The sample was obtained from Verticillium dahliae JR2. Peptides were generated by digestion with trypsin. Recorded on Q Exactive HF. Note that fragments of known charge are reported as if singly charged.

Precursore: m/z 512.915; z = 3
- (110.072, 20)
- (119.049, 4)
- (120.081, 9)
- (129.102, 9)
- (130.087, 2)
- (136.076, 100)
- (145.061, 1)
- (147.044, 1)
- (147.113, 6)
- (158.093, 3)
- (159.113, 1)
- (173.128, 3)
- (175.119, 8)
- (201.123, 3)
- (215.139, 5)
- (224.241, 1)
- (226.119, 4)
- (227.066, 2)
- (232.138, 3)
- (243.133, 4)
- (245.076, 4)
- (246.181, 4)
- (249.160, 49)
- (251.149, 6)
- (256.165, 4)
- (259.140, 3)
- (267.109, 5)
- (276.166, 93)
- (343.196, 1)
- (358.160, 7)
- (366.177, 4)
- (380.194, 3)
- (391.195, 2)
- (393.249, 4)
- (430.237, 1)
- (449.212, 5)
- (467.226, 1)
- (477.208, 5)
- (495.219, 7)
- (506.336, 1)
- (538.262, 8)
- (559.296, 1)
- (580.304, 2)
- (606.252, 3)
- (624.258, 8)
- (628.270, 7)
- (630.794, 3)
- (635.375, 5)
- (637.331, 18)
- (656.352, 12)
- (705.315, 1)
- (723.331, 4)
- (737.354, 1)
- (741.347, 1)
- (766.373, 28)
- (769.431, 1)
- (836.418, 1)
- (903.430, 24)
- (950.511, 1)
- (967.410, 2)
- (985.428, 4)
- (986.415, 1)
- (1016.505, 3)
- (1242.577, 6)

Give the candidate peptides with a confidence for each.
YIEDLHEVFDTR
Confidence: confident

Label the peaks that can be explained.
| m/z | ion |
|---|---|
| 136.076 | immonium Y |
| 276.166 | y2 |
| 249.160 | a2 |
| 766.373 | y6 |
| 903.430 | y7 |
| 110.072 | immonium H |
| 637.331 | y5 |
| 120.081 | immonium F |
| 175.119 | y1 |
| 538.262 | y4 |
| 358.160 | int(IED) |
| 495.219 | int(EDLH) |
| 251.149 | int(LH) |
| 1242.577 | y10-H2O |
| 215.139 | int(IE-CO) |
| 267.109 | int(HE) |
| 245.076 | int(ED) |
| 366.177 | int(DLH) |
| 243.133 | int(IE) |
| 630.794 | y10^2+ |
| 158.093 | y1-NH3 |
| 380.194 | int(LHE) |
| 391.195 | y3 |
| 227.066 | int(ED-H2O) |